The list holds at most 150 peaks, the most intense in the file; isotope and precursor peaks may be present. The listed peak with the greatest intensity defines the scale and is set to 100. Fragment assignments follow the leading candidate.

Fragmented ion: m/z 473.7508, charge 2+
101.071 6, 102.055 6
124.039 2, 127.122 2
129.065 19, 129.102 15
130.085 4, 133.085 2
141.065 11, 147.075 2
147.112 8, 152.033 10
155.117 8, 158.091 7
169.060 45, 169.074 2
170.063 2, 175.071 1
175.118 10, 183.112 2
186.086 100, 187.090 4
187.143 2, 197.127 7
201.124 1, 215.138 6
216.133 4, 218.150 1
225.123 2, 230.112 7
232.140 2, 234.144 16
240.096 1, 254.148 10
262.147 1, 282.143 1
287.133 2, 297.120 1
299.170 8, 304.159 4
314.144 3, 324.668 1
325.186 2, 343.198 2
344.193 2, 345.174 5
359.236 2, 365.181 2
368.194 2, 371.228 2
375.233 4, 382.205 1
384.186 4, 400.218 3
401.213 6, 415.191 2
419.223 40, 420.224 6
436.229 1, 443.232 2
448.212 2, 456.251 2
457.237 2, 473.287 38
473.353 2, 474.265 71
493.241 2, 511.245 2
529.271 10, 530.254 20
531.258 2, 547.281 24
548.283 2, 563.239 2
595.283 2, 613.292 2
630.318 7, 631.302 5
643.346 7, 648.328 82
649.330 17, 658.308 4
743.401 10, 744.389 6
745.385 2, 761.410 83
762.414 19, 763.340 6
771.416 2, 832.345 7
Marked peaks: 147.112 y1 +K | 234.144 y2 +S | 419.223 y4 +GQ | 547.281 y5 +Q | 648.328 y6 +T | 324.668 y6 2+ | 761.410 y7 +L | 186.086 b2 +GQ | 299.170 b3 +L | 400.218 b4 +T | 129.102 y1-H2O | 130.085 y1-NH3 | 216.133 y2-H2O | 344.193 y3-H2O | 345.174 y3-NH3 | 401.213 y4-H2O | 529.271 y5-H2O | 530.254 y5-NH3 | 630.318 y6-H2O | 631.302 y6-NH3 | 743.401 y7-H2O | 744.389 y7-NH3 | 436.229 y8-H2O 2+ | 169.060 b2-NH3 | 282.143 b3-NH3 | 382.205 b4-H2O | 511.245 b5-NH3 | 158.091 a2 | 187.143 internal LT-CO | 197.127 internal LT-H2O | 215.138 internal LT | 230.112 internal TQ | 287.133 internal TQG | 314.144 internal QGQ | 325.186 internal QLT-H2O | 343.198 internal QLT | 415.191 internal TQGQ | 101.071 imm. Q | 170.063 b2-NH3 13C | 187.090 b2 13C | 420.224 y4 13C | 531.258 y5-NH3 13C | 548.283 y5 13C | 649.330 y6 13C | 762.414 y7 13C
Possible peptides: {"GQLTQGQSK": "99%"}
Formula: C38H67N13O15 | Monoisotopic mass: 945.4880 Da | Mass error: -1.0 ppm | Explained intensity: 69% | Bond coverage: 6 of 8 | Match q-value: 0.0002 | Protein: Tol-Pal system protein TolB (tolB, Q9KR11)

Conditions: The sample originates from Vibrio cholerae O1 biovar El Tor str. N16961. Sample conditions: material: cell lysate immunoprecipitate; genotype: wild type with SPA-tagged vcdP over-expression plasmid; treatment: anti-FLAG pull-down; medium: LB; time: mid-log phase. Digestion protease: trypsin. The spectra come from Q Exactive Plus, and fragmentation was by HCD.